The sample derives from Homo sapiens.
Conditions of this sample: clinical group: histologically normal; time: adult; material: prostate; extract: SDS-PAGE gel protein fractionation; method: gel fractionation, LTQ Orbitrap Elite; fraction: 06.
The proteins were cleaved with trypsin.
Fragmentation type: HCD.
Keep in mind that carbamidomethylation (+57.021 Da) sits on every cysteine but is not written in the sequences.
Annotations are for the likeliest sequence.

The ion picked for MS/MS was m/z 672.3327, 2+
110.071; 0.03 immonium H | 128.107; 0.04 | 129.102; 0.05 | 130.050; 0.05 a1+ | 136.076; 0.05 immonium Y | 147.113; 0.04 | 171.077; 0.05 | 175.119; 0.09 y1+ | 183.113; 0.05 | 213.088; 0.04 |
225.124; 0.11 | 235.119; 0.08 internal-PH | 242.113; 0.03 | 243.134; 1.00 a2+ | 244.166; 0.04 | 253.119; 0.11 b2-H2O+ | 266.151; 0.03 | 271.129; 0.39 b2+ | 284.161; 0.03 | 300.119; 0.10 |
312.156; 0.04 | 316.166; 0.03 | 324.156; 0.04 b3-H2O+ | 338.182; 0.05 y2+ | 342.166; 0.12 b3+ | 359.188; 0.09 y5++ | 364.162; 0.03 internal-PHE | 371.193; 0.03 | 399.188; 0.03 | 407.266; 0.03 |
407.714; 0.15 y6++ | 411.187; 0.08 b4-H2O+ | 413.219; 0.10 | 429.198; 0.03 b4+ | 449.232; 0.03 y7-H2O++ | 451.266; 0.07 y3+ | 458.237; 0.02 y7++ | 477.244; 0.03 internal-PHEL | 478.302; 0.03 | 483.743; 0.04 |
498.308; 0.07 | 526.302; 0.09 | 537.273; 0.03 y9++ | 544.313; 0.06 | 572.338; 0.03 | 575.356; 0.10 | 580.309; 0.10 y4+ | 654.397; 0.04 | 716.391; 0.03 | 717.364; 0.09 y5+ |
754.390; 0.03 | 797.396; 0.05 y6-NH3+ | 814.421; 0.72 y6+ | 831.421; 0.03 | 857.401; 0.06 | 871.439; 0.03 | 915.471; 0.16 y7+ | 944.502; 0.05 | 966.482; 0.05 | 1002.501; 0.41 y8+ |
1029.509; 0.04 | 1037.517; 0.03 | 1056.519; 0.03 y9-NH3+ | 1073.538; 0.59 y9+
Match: [+42.0106]-DIASTPHELYR (very high, 99%)
Bonds covered: 9 of 10
Protein match: Collagen alpha-2(VI) chain (COL6A2, P12110)
Organism: Homo sapiens
Precursor neutral mass: 1342.651 Da